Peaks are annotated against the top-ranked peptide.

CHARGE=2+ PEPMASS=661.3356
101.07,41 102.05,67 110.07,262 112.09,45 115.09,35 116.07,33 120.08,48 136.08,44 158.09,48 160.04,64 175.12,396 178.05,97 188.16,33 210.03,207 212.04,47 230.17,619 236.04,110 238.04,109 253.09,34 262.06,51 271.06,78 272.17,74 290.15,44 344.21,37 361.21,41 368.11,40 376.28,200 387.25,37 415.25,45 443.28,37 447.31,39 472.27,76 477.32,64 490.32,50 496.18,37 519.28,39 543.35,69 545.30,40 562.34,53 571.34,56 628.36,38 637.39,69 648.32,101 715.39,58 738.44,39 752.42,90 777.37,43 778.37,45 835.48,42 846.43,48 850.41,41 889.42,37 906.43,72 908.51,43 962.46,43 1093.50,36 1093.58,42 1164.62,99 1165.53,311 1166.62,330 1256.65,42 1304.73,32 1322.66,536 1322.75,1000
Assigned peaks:
175.12	y1
545.30	y4
361.21	b1
519.28	b3
648.32	b4
777.37	b5
158.09	y1-NH3
101.07	immonium Q
102.05	immonium E
112.09	immonium R-NH3
230.17	intact tag
Leading candidate: [+229.1629]-MSAEEQLER (prob. 90%)
PTMs: a TMT 6/10/11-plex tag on the N-terminus
Formula: C51[13C]4H93N14[15N]O20S
Theoretical neutral mass: 1320.6547 Da
Intensity explained: 22%
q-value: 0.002
Source protein: Pleckstrin homology domain-containing family A member 7 (PLEKHA7, Q6IQ23)
Protein positions: 1071-1079
Residues the ladder does not order: S2-A3, Q6-E8

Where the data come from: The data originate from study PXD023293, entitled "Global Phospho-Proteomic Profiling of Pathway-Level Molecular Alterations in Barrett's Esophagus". The sample material stems from Homo sapiens. Sample details: material: esophageal biopsy; multiplexed: Barrett's esophagus, paired adjacent normal and non-Barrett's control biopsies. Proteins were digested with trypsin. The instrument used was Q Exactive HF-X. Fragments with a clear isotope pattern were recalculated as singly charged ions.